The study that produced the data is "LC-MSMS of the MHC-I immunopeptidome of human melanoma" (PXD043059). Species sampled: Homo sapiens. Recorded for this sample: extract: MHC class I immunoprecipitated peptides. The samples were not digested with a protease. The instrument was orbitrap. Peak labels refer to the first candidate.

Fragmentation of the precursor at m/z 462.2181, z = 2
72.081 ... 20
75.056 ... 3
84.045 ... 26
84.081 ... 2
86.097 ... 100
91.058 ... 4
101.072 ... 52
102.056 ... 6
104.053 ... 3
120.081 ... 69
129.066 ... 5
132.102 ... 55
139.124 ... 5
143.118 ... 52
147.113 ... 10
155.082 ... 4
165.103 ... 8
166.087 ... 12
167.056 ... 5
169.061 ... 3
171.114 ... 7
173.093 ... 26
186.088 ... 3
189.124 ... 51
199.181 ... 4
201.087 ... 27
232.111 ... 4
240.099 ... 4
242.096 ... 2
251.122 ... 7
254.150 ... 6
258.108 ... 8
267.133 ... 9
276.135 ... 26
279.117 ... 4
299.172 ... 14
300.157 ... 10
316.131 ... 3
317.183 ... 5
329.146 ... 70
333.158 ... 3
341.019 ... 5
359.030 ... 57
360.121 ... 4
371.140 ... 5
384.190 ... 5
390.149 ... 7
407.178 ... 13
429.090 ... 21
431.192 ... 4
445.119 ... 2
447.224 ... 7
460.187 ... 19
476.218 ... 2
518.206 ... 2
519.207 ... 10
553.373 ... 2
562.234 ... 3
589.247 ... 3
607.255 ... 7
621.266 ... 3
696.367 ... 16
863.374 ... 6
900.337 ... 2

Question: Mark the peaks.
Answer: 132.102 -> y1+, 189.124 -> y2+, 317.183 -> y3+, 201.087 -> b2+, 329.146 -> b3+, 460.187 -> b4+, 607.255 -> b5+, 171.114 -> y2-H2O+, 299.172 -> y3-H2O+, 300.157 -> y3-NH3+, 447.224 -> y4-NH3+, 589.247 -> b5-H2O+, 173.093 -> a2+, 186.088 -> int QG, 240.099 -> int EQ-H2O, 251.122 -> int MF-CO, 258.108 -> int EQ, 276.135 -> int FQ, 279.117 -> int MF, 333.158 -> int FQG, 407.178 -> int QMF, 84.045 -> imm(E-H2O), 86.097 -> imm(L/I), 101.072 -> imm(Q), 102.056 -> imm(E), 104.053 -> imm(M), 120.081 -> imm(F)

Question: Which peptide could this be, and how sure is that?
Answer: AEQMFQGI
ID confidence: 0.99

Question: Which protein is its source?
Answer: Signal peptidase complex subunit 1 (SPCS1, Q9Y6A9), residues 87 to 94.